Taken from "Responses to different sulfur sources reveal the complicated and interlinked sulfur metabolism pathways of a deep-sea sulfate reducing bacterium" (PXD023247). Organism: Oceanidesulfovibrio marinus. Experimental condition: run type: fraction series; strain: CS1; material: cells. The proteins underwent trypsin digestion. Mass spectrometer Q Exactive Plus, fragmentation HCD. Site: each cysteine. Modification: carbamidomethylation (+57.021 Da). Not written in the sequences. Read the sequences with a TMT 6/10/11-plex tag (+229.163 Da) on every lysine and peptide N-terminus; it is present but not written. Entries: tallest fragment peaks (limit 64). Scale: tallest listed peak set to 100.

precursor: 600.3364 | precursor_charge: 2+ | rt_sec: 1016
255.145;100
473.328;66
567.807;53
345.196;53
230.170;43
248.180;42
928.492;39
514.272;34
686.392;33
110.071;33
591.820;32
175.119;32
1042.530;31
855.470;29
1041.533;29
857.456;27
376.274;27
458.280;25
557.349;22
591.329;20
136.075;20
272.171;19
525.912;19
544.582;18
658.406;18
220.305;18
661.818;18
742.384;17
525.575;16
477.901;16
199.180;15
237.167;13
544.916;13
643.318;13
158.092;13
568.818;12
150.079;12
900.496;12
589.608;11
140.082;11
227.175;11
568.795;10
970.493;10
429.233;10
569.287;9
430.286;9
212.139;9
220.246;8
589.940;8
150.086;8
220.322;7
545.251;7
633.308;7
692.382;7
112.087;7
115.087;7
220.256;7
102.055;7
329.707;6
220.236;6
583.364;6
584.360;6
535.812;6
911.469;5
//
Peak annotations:
m/z 175.119: y1+
m/z 272.171: y2+
m/z 514.272: y5+
m/z 643.318: y6+
m/z 742.384: y7+
m/z 855.470: y8+
m/z 345.196: b1+
m/z 458.280: b2+
m/z 557.349: b3+
m/z 686.392: b4+
m/z 857.456: b6+
m/z 928.492: b7+
m/z 158.092: y1-NH3+
m/z 255.145: y2-NH3+
m/z 911.469: b7-NH3+
m/z 430.286: a2+
m/z 900.496: a7+
m/z 591.329: p-H2O++
m/z 591.820: p-NH3++
m/z 102.055: Imm-E
m/z 112.087: Imm-R-NH3
m/z 230.170: tag ion
Proposed peptide: DIVENGAPR
Match probability: 99%
Lower-ranked matches: n/a
Modified residues: only the fixed ones
Chemical formula: C48[13C]4H87N14[15N]O17
Explained intensity: 47%
Cleavages seen: 7 of 8
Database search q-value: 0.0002
Precursor neutral mass: 1198.658 Da
Order taken from the database: N5-G6